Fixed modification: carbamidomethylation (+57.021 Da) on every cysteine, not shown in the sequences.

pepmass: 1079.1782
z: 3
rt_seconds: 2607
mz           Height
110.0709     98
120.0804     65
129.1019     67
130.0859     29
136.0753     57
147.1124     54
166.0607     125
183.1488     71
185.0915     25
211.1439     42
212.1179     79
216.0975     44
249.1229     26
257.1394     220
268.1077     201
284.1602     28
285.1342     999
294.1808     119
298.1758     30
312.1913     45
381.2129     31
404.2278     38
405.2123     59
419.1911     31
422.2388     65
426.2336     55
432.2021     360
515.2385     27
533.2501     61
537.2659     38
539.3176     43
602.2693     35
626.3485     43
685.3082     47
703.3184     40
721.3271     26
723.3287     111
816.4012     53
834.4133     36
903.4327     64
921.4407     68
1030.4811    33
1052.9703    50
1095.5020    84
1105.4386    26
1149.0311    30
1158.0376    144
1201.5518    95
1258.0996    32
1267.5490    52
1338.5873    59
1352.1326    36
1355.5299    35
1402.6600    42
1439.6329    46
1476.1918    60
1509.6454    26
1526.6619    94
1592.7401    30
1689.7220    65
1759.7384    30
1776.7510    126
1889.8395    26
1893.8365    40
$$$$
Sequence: FHFTSTLSPITNLSYSTAGDRTDGEDQFK - 99%
Modifications: none; Formula: C142H211N37O50; Monoisotopic mass: 3234.5106 Da; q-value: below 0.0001; Precursor neutral mass: 3234.513 Da; Stretches of unproven order: F1-H2, S5-T6, P9-I10, T11-N12, G19-D20, R21-D23, G24-E25
Fragment annotation: imm(H) 110.07 | imm(F) 120.08 | y1-H2O 129.10 | y1-NH3 130.09 | imm(Y) 136.08 | y1 147.11 | PI-CO internal 183.15 | SP internal 185.09 | PI internal 211.14 | TN internal 216.10 | FT internal 249.12 | a2 257.14 | b2 285.13 | y2 294.18 | LSP internal 298.18 | PIT internal 312.19 | y3-H2O 404.23 | y3-NH3 405.21 | y3 422.24 | PITN internal 426.23 | b3 432.20 | b4-H2O 515.24 | b4 533.25 | y4 537.27 | PITNL internal 539.32 | b5-H2O 602.27 | PITNLS internal 626.35 | b6-H2O 703.32 | b6 721.33 | y6 723.33 | b7-H2O 816.40 | b7 834.41 | b8-H2O 903.43 | b8 921.44 | y19++ 1052.97 | y9 1095.50 | y21-H2O++ 1149.03 | y21++ 1158.04 | y22++ 1201.55 | y23++ 1258.10 | y11 1267.55 | y12 1338.59 | y25++ 1352.13 | y26++ 1402.66 | y13 1439.63 | y27++ 1476.19 | y14-NH3 1509.65 | y14 1526.66 | y15 1689.72 | y16-NH3 1759.74 | y16 1776.75 | y17 1889.84

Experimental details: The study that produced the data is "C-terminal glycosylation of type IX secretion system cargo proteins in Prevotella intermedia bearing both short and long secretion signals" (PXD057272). Organism of origin: Prevotella intermedia ATCC 25611 = DSM 20706. The sample: strain: ATCC 25611; medium: brain-heart infusion and tryptic soy broth with hemin, vitamin K and cysteine; time: 24 h growth. The digesting enzyme was trypsin. Acquisition instrument: Orbitrap Fusion Lumos.